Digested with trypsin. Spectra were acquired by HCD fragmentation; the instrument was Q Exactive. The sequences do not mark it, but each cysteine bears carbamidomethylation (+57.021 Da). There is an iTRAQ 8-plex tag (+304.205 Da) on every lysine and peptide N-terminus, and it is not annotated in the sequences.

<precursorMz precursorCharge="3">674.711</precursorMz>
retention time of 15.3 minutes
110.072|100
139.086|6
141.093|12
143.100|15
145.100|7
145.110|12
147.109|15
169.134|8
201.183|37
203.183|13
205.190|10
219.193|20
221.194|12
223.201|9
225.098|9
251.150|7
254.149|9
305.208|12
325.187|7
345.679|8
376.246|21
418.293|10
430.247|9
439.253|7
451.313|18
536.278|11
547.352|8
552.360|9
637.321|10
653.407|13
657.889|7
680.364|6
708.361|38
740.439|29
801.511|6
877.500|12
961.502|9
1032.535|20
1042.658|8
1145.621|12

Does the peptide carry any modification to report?
None to report.

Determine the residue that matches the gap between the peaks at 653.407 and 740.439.
With a residue mass of 87.032, serine (S) matches the gap of 87.032.

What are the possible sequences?
ACTAPVGALHSTTK - 99%

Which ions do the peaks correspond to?
451.313	y1
552.360	y2
653.407	y3
740.439	y4
877.500	y5
439.253	y5^2+
657.889	y10^2+
376.246	b1
536.278	b2
637.321	b3
708.361	b4
961.502	b7
1032.535	b8
1145.621	b9
430.247	y5-18^2+
680.364	a4
225.098	internal HS
251.150	internal LH
254.149	internal PVG
325.187	internal APVG
110.072	immonium H
305.208	intact tag

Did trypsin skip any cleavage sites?
It has none.

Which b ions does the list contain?
b1, b2, b3, b4, b7, b8 and b9.